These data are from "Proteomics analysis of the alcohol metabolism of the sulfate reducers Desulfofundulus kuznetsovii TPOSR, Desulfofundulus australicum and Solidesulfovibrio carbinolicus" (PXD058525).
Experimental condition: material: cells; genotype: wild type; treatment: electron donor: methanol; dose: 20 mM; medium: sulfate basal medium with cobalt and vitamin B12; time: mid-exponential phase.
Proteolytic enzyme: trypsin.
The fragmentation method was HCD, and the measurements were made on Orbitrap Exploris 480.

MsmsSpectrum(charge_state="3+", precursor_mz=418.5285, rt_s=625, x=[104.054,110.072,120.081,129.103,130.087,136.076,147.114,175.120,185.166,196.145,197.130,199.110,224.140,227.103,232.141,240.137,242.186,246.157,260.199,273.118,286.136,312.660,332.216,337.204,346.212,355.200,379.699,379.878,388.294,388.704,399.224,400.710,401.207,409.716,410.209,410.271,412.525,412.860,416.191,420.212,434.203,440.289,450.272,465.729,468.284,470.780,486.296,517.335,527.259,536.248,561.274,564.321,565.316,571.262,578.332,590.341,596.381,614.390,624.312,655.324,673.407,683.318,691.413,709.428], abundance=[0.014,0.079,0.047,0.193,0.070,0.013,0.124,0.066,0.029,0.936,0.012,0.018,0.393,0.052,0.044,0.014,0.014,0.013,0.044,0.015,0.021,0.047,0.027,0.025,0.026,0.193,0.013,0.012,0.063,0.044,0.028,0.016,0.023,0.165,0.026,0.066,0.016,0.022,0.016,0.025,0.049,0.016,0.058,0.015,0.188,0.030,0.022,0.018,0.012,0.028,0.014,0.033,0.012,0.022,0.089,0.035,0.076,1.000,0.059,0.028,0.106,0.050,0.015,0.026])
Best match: RSEYFHSDGR
Assignment confidence: fairly confident
PTMs: none; Molecular formula: C53H76N18O18; Mass error: +4.1 ppm
Labelled peaks: 110.072 is immonium H, 175.120 is y1, 683.318 is b5, 434.203 is y4, 120.081 is immonium F, 232.141 is y2, 655.324 is a5, 536.248 is b4, 412.860 is parent-H2O^3 M+1, 571.262 is y5, 286.136 is y5^2, 416.191 is y4-H2O, 412.525 is parent-H2O^3, 136.076 is immonium Y